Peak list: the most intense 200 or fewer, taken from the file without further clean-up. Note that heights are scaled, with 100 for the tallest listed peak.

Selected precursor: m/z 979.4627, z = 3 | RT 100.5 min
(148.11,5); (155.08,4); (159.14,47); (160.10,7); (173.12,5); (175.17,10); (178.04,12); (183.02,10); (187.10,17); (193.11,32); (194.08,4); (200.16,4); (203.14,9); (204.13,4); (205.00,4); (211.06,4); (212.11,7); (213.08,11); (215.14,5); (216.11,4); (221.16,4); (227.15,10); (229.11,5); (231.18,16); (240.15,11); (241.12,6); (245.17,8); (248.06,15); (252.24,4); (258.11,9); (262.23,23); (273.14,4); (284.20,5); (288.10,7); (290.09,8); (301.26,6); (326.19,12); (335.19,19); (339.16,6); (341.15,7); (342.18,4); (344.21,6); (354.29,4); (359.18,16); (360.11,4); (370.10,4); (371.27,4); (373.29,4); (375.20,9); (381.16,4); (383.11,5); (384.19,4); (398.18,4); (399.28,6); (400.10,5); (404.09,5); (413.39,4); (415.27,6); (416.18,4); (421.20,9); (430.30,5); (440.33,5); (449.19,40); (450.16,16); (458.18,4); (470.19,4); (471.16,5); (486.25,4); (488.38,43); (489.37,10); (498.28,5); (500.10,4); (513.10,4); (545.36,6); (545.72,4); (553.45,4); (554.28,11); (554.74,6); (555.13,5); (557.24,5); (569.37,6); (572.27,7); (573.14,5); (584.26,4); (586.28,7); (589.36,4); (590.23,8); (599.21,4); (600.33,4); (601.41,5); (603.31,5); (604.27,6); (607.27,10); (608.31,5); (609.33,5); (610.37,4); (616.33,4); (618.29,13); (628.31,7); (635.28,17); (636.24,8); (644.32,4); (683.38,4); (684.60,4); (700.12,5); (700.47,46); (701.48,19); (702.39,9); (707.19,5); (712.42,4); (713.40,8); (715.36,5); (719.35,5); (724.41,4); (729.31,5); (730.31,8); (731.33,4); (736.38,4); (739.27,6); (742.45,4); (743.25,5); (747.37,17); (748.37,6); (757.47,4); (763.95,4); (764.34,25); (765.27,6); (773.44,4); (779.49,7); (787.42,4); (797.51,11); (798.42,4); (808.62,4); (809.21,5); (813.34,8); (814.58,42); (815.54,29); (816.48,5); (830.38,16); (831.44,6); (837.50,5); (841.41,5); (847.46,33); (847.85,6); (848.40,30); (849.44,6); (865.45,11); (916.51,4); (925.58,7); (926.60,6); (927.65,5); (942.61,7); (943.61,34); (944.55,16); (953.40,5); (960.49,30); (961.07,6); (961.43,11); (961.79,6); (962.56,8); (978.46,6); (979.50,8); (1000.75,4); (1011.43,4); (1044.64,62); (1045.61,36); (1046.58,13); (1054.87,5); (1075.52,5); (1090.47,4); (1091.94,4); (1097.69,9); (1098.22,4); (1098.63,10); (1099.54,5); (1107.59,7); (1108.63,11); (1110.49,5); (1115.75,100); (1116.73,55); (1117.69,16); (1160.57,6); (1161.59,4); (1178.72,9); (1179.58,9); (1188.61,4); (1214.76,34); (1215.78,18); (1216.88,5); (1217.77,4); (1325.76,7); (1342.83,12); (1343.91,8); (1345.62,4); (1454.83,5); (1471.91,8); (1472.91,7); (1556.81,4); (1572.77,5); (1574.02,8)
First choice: [Carbamidomethyl]-YNNWETIEAWTEQVATENPDLISR
Assignment confidence: 0.65
Also possible: none in contention
Observed mass: 2935.366 Da
Annotation: 159.14 = Imm-W; 175.17 = y1; 193.11 = a1; 221.16 = b1; 262.23 = y2; 335.19 = b2; 375.20 = y3; 421.20 = a3; 449.19 = b3; 450.16 = b3 13C; 488.38 = y4; 489.37 = y4 13C; 554.28 = b8^2; 618.29 = b4-17; 635.28 = b4; 636.24 = b4 13C; 700.47 = y6; 701.48 = y6 13C; 747.37 = b5-17; 748.37 = b5-17 13C; 764.34 = b5; 765.27 = b5 13C; 797.51 = y7-17; 798.42 = y7-17 13C; 814.58 = y7; 815.54 = y7 13C; 847.46 = b6-18; 865.45 = b6; 925.58 = y8-18; 943.61 = y8; 944.55 = y8 13C; 960.49 = b7-18; 1044.64 = y9; 1045.61 = y9 13C; 1097.69 = y10-18; 1098.63 = y10-17; 1099.54 = y10-17 13C; 1107.59 = b8; 1115.75 = y10; 1116.73 = y10 13C; 1160.57 = b9-18; 1178.72 = b9; 1179.58 = b9 13C; 1214.76 = y11; 1215.78 = y11 13C; 1342.83 = y12; 1343.91 = y12 13C; 1572.77 = y14

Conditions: Cleavage enzyme: trypsin. Fragment ions were generated by HCD. The fragment scans are low resolution (about ±0.5 m/z).